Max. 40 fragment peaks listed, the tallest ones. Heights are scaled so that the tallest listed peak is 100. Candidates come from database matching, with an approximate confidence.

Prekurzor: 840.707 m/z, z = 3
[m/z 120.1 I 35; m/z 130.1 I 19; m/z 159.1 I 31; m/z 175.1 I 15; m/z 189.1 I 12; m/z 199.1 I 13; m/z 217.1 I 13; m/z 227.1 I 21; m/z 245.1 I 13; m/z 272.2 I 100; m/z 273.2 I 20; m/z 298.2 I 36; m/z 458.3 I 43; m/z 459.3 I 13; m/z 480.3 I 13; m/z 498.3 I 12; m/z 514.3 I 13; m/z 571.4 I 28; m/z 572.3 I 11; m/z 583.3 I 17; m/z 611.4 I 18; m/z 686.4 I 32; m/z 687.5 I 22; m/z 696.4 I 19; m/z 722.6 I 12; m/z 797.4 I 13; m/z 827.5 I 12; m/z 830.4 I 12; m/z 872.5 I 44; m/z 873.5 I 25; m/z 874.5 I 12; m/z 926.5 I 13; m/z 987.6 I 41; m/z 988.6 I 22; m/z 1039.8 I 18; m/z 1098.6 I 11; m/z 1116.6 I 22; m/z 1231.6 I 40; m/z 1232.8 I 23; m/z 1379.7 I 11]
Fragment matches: y1 +R at 175.1, y2 +P at 272.2, y3 +W at 458.3, y4 +L at 571.4, y5 +D at 686.4, y7 +GE at 872.5, y8 +D at 987.6, y9 +E at 1116.6, y10 +D at 1231.6, y18 2+ at 1039.8, b2 +DT at 217.1, b5 +PEA at 514.3, b8 +SLL at 827.5, y9-H2O at 1098.6, b2-H2O at 199.1, b6-H2O at 583.3, b7-H2O at 696.4, a2 at 189.1, Imm-F at 120.1, Imm-W at 159.1, y3 iso1 at 459.3, y4 iso1 at 572.3, y7 iso1 at 873.5, y8 iso1 at 988.6, y10 iso1 at 1232.8
Proposed peptides:
* DTPEASLLEGEFDEDGEDLWPR (99%)
Calculated mass: 2519.0976 Da
Bond coverage: 13 of 21
Organism: Toxoplasma gondii

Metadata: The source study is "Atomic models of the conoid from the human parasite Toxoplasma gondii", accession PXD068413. Species: Toxoplasma gondii. The peptides come from proteins digested with trypsin. Mass spectrometer: Orbitrap Eclipse. Fragment m/z values are accurate only to about 0.5.